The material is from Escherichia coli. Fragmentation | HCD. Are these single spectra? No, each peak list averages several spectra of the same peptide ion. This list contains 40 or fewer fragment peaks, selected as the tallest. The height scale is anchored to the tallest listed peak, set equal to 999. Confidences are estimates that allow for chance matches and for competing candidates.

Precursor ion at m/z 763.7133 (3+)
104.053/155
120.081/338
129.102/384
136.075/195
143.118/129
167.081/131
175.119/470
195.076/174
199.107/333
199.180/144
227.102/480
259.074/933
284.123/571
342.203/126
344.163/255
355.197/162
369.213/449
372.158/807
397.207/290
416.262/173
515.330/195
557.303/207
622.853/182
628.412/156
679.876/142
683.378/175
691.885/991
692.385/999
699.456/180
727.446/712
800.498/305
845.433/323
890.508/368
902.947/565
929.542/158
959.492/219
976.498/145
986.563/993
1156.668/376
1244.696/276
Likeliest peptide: E(-18.01)M(+15.99)LLDAMENPEKYPQLTIR, probability 0.99
Formula: C100H161N25O32S2
Share of listed intensity explained: 42%
Cleavages seen: 9 of 18
Peak labels:
175.119  y_1
727.446  y_6
890.508  y_7
1244.696  y_10
622.853  y_10++
679.876  y_11++
845.433  y_14++
902.947  y_15++
959.492  y_16++
259.074  b_2
372.158  b_3
195.076  b_2-CH4SO
344.163  a_3
342.203  internal LLD
355.197  internal PEK
104.053  imm(M)
136.075  imm(Y)